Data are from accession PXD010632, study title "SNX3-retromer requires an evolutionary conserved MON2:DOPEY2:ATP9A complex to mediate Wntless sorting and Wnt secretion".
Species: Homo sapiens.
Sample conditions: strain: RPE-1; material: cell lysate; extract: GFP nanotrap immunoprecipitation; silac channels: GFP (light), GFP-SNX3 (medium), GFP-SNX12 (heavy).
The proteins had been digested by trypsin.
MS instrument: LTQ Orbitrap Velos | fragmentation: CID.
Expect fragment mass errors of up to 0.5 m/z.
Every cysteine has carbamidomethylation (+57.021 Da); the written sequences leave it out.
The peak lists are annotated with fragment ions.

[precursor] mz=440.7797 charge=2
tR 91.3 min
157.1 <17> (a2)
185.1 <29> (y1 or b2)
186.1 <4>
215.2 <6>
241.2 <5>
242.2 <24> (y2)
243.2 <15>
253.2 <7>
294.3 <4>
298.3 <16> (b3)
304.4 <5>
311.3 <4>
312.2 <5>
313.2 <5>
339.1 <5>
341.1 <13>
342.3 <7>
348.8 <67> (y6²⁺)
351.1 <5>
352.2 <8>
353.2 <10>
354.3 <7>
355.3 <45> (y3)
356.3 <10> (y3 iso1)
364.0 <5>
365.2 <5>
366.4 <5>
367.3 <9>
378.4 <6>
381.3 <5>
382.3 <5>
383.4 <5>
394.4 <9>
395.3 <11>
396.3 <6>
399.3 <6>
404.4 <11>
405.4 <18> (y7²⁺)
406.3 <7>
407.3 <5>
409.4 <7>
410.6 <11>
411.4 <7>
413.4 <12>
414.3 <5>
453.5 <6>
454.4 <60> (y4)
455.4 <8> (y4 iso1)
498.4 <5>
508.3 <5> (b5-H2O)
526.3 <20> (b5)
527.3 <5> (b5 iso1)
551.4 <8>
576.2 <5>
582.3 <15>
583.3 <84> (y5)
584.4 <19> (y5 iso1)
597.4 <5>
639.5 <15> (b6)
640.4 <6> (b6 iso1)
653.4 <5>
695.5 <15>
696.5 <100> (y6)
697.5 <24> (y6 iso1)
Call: ALLEVLGR[Label:13C(6)15N(4)]
Est. probability: 99%
Next best: nothing close
Modified residues: a heavy SILAC label on R8
Theoretical neutral mass: 879.5417 Da
Residues the ladder does not order: G7-R8